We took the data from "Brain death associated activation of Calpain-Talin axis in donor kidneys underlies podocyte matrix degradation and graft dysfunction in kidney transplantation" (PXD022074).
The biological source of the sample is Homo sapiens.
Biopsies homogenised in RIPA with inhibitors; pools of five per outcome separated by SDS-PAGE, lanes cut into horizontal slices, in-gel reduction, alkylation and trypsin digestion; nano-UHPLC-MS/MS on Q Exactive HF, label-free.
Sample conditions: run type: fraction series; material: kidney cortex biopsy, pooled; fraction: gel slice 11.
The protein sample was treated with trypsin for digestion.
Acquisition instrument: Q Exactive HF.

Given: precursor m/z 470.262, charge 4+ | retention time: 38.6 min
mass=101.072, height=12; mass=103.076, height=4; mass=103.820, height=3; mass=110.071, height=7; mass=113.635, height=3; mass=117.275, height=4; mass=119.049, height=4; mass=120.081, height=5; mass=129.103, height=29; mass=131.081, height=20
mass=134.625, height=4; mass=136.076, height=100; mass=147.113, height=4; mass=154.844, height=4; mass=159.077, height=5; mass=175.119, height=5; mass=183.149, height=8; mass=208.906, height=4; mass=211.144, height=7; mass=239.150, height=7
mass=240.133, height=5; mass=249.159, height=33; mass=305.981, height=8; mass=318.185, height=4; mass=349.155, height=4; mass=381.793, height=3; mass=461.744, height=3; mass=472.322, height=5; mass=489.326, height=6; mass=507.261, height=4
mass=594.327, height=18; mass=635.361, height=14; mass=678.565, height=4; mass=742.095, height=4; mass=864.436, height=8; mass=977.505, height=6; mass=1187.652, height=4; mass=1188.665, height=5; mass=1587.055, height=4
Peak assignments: 147.113: y_1 | 635.361: y_5 | 318.185: y_5²⁺ | 864.436: y_7 | 977.505: y_8 | 1187.652: y_10 | 594.327: y_10²⁺ | 129.103: y_1-H2O | 249.159: a_2 | 131.081: int. SA-CO | 159.077: int. SA | 183.149: int. PL-CO | 211.144: int. PL | 101.072: immonium Q | 120.081: immonium F | 136.076: immonium Y | 1188.665: y_10 13C
Match: YLSAQKPLLNDGQFRK
How sure: 0.90
Elemental formula: C85H136N24O24
Matched intensity: 74%
Bonds covered: 5 of 15
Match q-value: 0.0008
Protein match: Carnitine O-palmitoyltransferase 2, mitochondrial (CPT2, P23786)
Location: 64-79
Observed mass: 1877.019 Da